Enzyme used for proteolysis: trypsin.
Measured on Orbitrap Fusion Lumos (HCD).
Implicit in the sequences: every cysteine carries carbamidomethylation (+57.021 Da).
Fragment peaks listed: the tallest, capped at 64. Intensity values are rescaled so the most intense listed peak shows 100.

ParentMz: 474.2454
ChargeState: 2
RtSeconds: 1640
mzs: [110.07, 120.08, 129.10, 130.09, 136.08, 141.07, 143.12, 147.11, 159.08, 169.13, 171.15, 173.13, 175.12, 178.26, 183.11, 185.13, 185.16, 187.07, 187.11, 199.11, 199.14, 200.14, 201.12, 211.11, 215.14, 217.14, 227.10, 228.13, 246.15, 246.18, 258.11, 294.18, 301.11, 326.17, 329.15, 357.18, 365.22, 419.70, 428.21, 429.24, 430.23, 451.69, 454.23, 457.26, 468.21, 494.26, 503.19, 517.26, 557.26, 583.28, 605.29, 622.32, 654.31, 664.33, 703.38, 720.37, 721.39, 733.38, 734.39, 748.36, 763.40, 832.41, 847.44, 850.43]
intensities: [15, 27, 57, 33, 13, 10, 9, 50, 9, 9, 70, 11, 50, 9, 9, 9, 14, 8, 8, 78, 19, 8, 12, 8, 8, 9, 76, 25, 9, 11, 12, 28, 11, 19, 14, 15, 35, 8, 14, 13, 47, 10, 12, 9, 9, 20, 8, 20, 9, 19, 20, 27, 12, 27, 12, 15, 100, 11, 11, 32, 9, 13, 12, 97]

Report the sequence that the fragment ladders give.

With a charge of 2+, the precursor at m/z 474.2454 amounts to 946.476 Da as a neutral molecule.

Start at 19.018 (water plus a proton) and follow the y series from the C-terminus:
y1 147.11: +128.09 = K
y2 294.18: +147.07 = F
y3 365.22: +71.04 = A
y4 494.26: +129.04 = E
y5 622.32: +128.06 = Q
y6 721.39: +99.07 = V
y7 850.43: +129.04 = E
The gap from the last y ion to the whole peptide (MH+) is 97.05, which corresponds to P

b series, N-terminal residue first, counted from a proton (1.007):
b2 227.10: +226.09 = perhaps E + P (order unknown)
b3 326.17: +99.07 = V
b4 454.23: +128.06 = Q
b5 583.28: +129.05 = E
b6 654.31: +71.03 = A
Step from the final b ion to the whole peptide (MH+ - H2O): 275.16 = perhaps F + K (order unknown)

PEVQEAFK matches; calculated mass 946.476 Da.

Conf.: 0.99
Assigned peaks: F immonium = 120.08, y1-H2O = 129.10, y1-NH3 = 130.09, y1 = 147.11, a2 = 199.11, b2 = 227.10, internal-VQ = 228.13, internal-QE = 258.11, y2 = 294.18, b3 = 326.17, internal-QEA = 329.15, internal-EVQ = 357.18, y3 = 365.22, internal-VQEA = 428.21, b4 = 454.23, y4 = 494.26, b5 = 583.28, y5-NH3 = 605.29, y5 = 622.32, b6 = 654.31, y6-H2O = 703.38, y6 = 721.39, y7-H2O = 832.41, y7 = 850.43